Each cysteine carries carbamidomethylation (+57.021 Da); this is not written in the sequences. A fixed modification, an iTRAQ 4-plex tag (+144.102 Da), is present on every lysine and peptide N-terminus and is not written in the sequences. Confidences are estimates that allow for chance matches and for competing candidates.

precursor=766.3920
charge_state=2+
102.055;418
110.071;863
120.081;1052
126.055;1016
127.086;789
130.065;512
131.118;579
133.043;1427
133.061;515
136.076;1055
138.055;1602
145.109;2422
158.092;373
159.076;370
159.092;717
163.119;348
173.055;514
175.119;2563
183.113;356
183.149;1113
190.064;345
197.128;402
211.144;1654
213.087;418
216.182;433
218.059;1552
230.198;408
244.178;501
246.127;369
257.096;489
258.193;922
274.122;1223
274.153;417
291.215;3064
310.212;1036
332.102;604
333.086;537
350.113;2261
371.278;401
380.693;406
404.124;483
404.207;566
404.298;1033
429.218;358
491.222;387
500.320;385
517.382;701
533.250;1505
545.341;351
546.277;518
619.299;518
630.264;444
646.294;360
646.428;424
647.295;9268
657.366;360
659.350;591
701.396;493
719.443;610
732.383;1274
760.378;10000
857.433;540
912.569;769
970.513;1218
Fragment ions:
102.06: imm E
133.04: imm C(cam)
133.06: y1+
145.11: tag ion
173.06: y2-NH3+
183.15: internal IP-CO
190.06: internal CG-CO
211.14: internal IP
216.18: a1+
218.06: internal CG
244.18: b1+
246.13: internal LC-CO
274.12: internal LC
310.21: internal PIV
332.10: y3-H2O+
333.09: y3-NH3+
350.11: y3+
404.12: internal CEN
404.21: b2+
533.25: b3+
619.30: a4+
630.26: b4-NH3+
647.30: b4+
732.38: a5+
760.38: b5+
857.43: b6+
970.51: b7+
Rank 1: VCENIPIVLCGN
Probability: 99%
Mods: only the fixed ones
Molecular formula: C62[13C]3H110N17[15N]O20S2
Calculated monoisotopic mass: 1530.7656 Da
Precursor mass error: +2.5 ppm
Backbone bonds with an ion: 9 of 11
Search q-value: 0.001
Neutral mass: 1530.769 Da
Peptide ends: one end was not made by the enzyme

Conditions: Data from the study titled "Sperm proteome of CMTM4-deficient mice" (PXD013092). The sample is from Mus musculus. Sample conditions: material: sperm; itraq mix: Cmtm4 knockout and wild type. The protease here was trypsin. Data acquired on Q Exactive.